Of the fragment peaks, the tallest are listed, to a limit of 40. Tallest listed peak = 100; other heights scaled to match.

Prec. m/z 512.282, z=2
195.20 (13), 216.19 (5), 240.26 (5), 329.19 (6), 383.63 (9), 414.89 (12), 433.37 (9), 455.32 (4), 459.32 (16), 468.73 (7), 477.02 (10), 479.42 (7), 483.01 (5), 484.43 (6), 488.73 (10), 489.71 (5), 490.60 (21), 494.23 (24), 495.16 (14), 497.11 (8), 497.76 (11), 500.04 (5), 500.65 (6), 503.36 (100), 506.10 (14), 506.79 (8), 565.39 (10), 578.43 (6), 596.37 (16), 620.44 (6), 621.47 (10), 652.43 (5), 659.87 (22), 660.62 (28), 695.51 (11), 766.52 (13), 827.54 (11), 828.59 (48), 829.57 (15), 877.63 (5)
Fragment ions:
240.26,b3-H2O
329.19,b4
433.37,y8^2+
459.32,y4
477.02,y9^2+
503.36,precursor-H2O^2+
565.39,b6
578.43,y5-H2O
596.37,y5
652.43,b7
695.51,y6
766.52,y7
877.63,b9
Proposed peptides: {"ASVAVHSPQK": "99%"}
Formula: C44H74N14O14 | Explained intensity: 39% | Backbone bonds with an ion: 8 of 9 | Source protein: A-kinase anchor protein 10, mitochondrial (Akap10, O88845) | Location: 46-55

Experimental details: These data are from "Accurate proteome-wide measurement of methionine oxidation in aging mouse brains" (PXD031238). Sampled organism(s): Mus musculus. Experimental condition: strain: C57BL/6; material: brain cortex. The enzyme used for digestion was trypsin. MS instrument: Orbitrap Fusion Lumos | fragmentation: CID. Expect fragment mass errors of up to 0.5 m/z.